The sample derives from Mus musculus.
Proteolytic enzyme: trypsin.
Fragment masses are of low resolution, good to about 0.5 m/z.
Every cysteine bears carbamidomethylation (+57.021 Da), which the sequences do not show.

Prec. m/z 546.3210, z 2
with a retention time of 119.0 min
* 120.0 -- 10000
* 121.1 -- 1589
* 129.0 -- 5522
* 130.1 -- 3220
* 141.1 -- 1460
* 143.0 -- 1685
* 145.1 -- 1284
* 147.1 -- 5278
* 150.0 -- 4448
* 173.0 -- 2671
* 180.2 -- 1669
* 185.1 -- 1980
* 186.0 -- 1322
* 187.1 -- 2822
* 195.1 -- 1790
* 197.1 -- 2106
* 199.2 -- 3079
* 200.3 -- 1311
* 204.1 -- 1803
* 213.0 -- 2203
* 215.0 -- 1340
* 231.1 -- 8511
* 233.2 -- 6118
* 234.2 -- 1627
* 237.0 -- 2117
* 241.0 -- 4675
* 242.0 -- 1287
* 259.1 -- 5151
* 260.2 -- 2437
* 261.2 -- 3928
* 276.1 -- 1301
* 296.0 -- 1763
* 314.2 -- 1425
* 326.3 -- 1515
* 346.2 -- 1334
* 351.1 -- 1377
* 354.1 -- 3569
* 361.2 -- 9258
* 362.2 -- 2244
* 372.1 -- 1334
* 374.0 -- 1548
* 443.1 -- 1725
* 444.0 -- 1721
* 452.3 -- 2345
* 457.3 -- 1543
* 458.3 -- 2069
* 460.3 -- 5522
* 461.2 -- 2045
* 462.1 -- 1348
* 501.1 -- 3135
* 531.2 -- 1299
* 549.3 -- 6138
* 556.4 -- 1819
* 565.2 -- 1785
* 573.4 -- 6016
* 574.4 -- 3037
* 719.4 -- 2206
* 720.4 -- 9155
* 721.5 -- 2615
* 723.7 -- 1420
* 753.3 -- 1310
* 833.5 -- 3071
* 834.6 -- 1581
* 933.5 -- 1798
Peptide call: EEIFLVTLK
Assignment confidence: 99%
Also possible: -
Chemical formula: C52H86N10O15 | Calculated mass: 1090.6274 Da | Matched intensity: 50% | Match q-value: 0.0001 | Protein's organism: Mus musculus | Observed mass: 1090.627 Da | Stretches of unproven order: none
Ion assignments:
* 120.0 -- 10000 "imm. F"
* 121.1 -- 1589 "unknown"
* 129.0 -- 5522 "y1-H2O"
* 130.1 -- 3220 "unknown"
* 141.1 -- 1460 "unknown"
* 143.0 -- 1685 "unknown"
* 145.1 -- 1284 "unknown"
* 147.1 -- 5278 "y1"
* 150.0 -- 4448 "unknown"
* 173.0 -- 2671 "unknown"
* 180.2 -- 1669 "unknown"
* 185.1 -- 1980 "unknown"
* 186.0 -- 1322 "unknown"
* 187.1 -- 2822 "unknown"
* 195.1 -- 1790 "unknown"
* 197.1 -- 2106 "unknown"
* 199.2 -- 3079 "unknown"
* 200.3 -- 1311 "unknown"
* 204.1 -- 1803 "unknown"
* 213.0 -- 2203 "unknown"
* 215.0 -- 1340 "unknown"
* 231.1 -- 8511 "a2"
* 233.2 -- 6118 "unknown"
* 234.2 -- 1627 "unknown"
* 237.0 -- 2117 "unknown"
* 241.0 -- 4675 "b2-H2O"
* 242.0 -- 1287 "unknown"
* 259.1 -- 5151 "b2"
* 260.2 -- 2437 "y2"
* 261.2 -- 3928 "unknown"
* 276.1 -- 1301 "unknown"
* 296.0 -- 1763 "unknown"
* 314.2 -- 1425 "unknown"
* 326.3 -- 1515 "unknown"
* 346.2 -- 1334 "unknown"
* 351.1 -- 1377 "unknown"
* 354.1 -- 3569 "b3-H2O"
* 361.2 -- 9258 "y3"
* 362.2 -- 2244 "y3 M+1"
* 372.1 -- 1334 "b3"
* 374.0 -- 1548 "unknown"
* 443.1 -- 1725 "unknown"
* 444.0 -- 1721 "unknown"
* 452.3 -- 2345 "unknown"
* 457.3 -- 1543 "unknown"
* 458.3 -- 2069 "unknown"
* 460.3 -- 5522 "y4"
* 461.2 -- 2045 "y4 M+1"
* 462.1 -- 1348 "unknown"
* 501.1 -- 3135 "unknown"
* 531.2 -- 1299 "unknown"
* 549.3 -- 6138 "unknown"
* 556.4 -- 1819 "y5-NH3"
* 565.2 -- 1785 "unknown"
* 573.4 -- 6016 "y5"
* 574.4 -- 3037 "y5 M+1"
* 719.4 -- 2206 "unknown"
* 720.4 -- 9155 "y6"
* 721.5 -- 2615 "y6 M+1"
* 723.7 -- 1420 "unknown"
* 753.3 -- 1310 "unknown"
* 833.5 -- 3071 "y7"
* 834.6 -- 1581 "y7 M+1"
* 933.5 -- 1798 "unknown"